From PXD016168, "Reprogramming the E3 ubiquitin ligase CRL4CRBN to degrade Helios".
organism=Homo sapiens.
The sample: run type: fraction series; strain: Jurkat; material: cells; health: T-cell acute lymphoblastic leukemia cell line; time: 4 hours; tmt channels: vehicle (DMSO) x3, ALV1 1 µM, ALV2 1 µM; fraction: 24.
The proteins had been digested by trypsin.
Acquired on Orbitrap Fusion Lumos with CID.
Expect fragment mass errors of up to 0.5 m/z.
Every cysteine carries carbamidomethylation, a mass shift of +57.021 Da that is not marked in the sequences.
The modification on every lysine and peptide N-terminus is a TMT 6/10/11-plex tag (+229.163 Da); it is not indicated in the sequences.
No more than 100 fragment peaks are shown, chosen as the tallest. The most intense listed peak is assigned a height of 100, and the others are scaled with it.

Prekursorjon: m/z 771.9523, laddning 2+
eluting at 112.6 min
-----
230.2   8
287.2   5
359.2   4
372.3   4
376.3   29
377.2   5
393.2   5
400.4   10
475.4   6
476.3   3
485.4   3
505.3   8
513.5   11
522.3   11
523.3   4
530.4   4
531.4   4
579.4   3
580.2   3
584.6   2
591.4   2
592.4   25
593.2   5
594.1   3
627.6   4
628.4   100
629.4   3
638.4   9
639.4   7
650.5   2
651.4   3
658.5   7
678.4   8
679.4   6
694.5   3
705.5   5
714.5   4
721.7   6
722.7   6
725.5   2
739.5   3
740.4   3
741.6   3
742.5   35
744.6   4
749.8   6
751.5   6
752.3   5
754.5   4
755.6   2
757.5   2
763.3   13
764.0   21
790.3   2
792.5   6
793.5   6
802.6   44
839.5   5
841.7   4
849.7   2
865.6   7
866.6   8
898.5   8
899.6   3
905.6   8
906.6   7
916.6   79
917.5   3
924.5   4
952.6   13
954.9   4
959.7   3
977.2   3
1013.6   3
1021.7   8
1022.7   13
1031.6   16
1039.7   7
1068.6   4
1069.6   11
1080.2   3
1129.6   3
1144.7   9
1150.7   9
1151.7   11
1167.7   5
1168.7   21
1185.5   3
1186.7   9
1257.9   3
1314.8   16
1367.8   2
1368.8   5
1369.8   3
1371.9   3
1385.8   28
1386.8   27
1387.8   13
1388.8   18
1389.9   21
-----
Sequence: YQ[Deamidated]GVNLYVK
How sure: 90%
Modifications: deamidation on Q2 | Chemical formula: C67[13C]8H117N13[15N]2O19 | Calculated monoisotopic mass: 1541.8859 Da | Backbone bonds with an ion: 8 of 8 | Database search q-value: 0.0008 | Observed mass: 1541.890 Da | Residues the ladder does not order: none
Peak annotations: y1 at 376.3 | y2 at 475.4 | y3 at 638.4 | y4 at 751.5 | y5 at 865.6 | y7 at 1021.7 | y8 at 1150.7 | b1 at 393.2 | b2 at 522.3 | b3 at 579.4 | b4 at 678.4 | b5 at 792.5 | b6 at 905.6 | b7 at 1068.6 | b8 at 1167.7 | b2-NH3 at 505.3 | y1 iso1 at 377.2 | b2 iso1 at 523.3